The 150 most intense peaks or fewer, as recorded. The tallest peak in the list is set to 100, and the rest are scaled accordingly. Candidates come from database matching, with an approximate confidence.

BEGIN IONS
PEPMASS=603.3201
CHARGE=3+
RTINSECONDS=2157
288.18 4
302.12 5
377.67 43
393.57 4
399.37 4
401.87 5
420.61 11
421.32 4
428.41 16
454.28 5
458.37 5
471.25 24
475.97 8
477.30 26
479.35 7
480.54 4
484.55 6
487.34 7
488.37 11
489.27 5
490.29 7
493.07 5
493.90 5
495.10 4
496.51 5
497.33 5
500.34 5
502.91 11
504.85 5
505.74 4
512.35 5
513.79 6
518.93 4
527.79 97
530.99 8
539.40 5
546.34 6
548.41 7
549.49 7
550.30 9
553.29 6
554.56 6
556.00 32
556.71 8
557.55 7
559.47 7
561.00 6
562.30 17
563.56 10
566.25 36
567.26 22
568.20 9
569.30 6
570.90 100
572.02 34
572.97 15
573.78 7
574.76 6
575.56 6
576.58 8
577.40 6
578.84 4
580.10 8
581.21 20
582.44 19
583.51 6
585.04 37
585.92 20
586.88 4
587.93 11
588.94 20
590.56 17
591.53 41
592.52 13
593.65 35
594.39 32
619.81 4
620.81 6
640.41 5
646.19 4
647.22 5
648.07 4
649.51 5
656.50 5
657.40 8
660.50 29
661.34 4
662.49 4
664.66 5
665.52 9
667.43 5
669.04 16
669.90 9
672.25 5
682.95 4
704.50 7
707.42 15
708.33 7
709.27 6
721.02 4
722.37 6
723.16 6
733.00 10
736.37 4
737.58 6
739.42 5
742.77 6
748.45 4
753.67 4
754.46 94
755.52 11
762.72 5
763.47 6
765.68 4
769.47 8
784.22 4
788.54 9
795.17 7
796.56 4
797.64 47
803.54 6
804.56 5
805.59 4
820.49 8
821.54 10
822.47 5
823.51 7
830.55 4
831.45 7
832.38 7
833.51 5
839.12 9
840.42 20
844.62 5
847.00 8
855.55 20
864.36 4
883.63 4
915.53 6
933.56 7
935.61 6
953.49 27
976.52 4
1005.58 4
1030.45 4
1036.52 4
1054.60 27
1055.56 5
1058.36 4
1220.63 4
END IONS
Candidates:
1. PVEGAGEEALTPSVPINK | 90%
PTMs: none
Molecular formula: C79H130N20O28
Calculated mass: 1806.9363 Da
Precursor mass error: +1.2 ppm
Matched intensity: 32%
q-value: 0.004
Source protein: DNA topoisomerase 2-beta (TOP2B, Q02880)
Taxon: Homo sapiens
Observed mass: 1806.938 Da
Cleavage: one end was not made by the enzyme
Peak labels: 471.25 -> y4 | 657.40 -> y6 | 754.46 -> y7 | 377.67 -> y7²⁺ | 855.55 -> y8 | 428.41 -> y8²⁺ | 585.04 -> y11²⁺ | 840.42 -> b9 | 420.61 -> b9²⁺ | 953.49 -> b10 | 477.30 -> b10²⁺ | 1054.60 -> b11 | 527.79 -> b11²⁺ | 733.00 -> y15-H2O²⁺ | 797.64 -> y16-H2O²⁺ | 660.50 -> b14-H2O²⁺ | 755.52 -> y7+i | 1055.56 -> b11+i

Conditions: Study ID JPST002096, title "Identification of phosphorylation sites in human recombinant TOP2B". Taxonomy: Homo sapiens. Digested with trypsin. Fragmentation mode: CID. Fragment m/z values are accurate only to about 0.5.